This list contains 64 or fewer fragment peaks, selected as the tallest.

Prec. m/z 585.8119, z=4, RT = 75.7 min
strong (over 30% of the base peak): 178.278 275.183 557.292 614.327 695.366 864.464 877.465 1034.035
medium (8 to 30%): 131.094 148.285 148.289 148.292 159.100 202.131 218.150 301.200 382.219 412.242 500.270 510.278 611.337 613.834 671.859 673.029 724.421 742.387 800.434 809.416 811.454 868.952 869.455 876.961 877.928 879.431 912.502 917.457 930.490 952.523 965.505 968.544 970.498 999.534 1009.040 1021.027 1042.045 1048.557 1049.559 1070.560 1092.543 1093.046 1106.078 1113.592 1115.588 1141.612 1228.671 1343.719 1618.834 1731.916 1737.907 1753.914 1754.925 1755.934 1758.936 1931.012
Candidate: TRHAQISTSNLYLPQDPTVAK [firm]
Formula: C102H166N30O33
Bond coverage: 16 of 20
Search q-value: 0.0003
From protein: Serine/threonine-protein kinase PAK 6 (Pak6, Q3ULB5)
Residues: 355-375
Precursor neutral mass: 2339.218 Da
Order taken from the database: T1-R2, A4-Q5, L13-P14, D16-P17
Ion assignments: c15++ at 864.464; z19++ at 1034.035; c2 at 275.183; c12++ at 695.366; z6 at 614.327; c10++ at 557.292; z9 at 952.523; c18++ at 1021.027; c20++ at 1106.078; c5 at 611.337; c11++ at 613.834; c3 at 412.242; z3 at 301.200; c7 at 811.454; c6 at 724.421; c19++ at 1070.560; z18++ at 965.505; z11 at 1228.671; z12+H at 1343.719; c9 at 999.534; c14++ at 800.434; z10 at 1115.588; c8 at 912.502; z1 at 131.094; z15++ at 809.416; y9 at 968.544; z15+H at 1618.834; z7 at 742.387; c9++ at 500.270; c17++ at 970.498; z12++ at 671.859; z16+H at 1731.916; y2 at 218.150; z18+H at 1931.012; z2 at 202.131

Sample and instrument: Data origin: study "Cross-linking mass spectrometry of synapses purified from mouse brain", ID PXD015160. This one is from Mus musculus. Enzyme: trypsin. Note that the data were acquired on LTQ Orbitrap with ETD fragmentation.